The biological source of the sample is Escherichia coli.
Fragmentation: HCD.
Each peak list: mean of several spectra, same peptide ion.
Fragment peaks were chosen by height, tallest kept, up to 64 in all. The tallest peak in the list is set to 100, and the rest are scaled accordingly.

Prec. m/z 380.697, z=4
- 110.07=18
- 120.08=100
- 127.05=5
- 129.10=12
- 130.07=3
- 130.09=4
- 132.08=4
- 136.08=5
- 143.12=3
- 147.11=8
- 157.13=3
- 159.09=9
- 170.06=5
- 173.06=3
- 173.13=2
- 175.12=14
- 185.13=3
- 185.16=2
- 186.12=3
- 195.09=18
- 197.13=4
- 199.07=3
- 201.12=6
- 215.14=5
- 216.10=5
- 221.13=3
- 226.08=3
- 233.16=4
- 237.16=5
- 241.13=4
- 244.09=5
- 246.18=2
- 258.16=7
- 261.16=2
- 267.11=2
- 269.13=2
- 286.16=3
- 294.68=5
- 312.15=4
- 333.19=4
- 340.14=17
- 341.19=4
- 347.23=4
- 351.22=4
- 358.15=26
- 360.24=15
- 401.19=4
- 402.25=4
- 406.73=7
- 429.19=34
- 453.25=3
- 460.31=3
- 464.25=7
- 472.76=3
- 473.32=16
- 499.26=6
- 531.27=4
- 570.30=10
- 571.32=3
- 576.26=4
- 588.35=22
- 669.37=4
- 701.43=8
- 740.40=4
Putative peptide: HGYAFNELDLGKR, secure, 99%
Explained intensity: 68% | Protein match: Macrodomain Ori protein (maoP, P0ADN2) | Protein positions: 38-50 | Residues whose order the peaks leave open: H1-G2, N6-E7, G11-K12
Assigned peaks:
110.07 → imm(H)
120.08 → imm(F)
136.08 → imm(Y)
175.12 → y1
186.12 → int(GK)
195.09 → b2
216.10 → int(NE-CO)
226.08 → int(NE-H2O)
237.16 → y4(2+)
244.09 → int(NE)
294.68 → y5(2+)
340.14 → b3-H2O
351.22 → y6(2+)
358.15 → b3
360.24 → y3
401.19 → a4
406.73 → y7-H2O(2+)
429.19 → b4
464.25 → y8-NH3(2+)
472.76 → y8(2+)
473.32 → y4
571.32 → y5-NH3
576.26 → b5
588.35 → y5
701.43 → y6